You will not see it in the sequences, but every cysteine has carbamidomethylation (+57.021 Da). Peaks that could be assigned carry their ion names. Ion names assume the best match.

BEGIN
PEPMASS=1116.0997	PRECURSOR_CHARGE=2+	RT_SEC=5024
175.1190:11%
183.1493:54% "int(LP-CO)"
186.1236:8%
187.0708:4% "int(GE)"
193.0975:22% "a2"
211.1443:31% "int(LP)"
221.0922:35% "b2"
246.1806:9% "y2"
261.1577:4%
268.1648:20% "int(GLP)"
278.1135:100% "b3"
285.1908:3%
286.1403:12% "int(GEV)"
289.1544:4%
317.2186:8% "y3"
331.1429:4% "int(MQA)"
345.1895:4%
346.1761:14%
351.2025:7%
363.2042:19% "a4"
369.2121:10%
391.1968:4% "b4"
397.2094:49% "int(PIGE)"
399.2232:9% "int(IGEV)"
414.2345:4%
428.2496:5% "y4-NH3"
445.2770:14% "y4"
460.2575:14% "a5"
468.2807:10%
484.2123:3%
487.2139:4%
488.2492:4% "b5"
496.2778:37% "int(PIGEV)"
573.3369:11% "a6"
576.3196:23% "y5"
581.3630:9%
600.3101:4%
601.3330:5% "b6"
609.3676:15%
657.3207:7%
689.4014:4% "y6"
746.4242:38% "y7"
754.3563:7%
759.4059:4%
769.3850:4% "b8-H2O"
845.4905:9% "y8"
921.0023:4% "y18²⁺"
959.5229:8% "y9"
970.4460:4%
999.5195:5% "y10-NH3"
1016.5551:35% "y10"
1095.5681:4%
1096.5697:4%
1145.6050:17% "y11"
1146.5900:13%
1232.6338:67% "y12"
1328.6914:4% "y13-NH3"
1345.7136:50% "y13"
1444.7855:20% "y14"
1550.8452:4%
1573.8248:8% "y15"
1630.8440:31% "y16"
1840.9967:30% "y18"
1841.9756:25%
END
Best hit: GYGLPIGEVISEGNVGLMQAVK
Match confidence: very likely
Lower-ranked matches: none
PTMs: none; Mass error: +8.1 ppm; Cleavages seen: 19 of 21; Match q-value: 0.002; Precursor neutral mass: 2230.185 Da; Residues the ladder does not order: G1-Y2, V21-K22

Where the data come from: Species of origin: Hyphomicrobium sp. MC8b. Proteins were digested with trypsin. What were the spectra measured on? Q Exactive HF.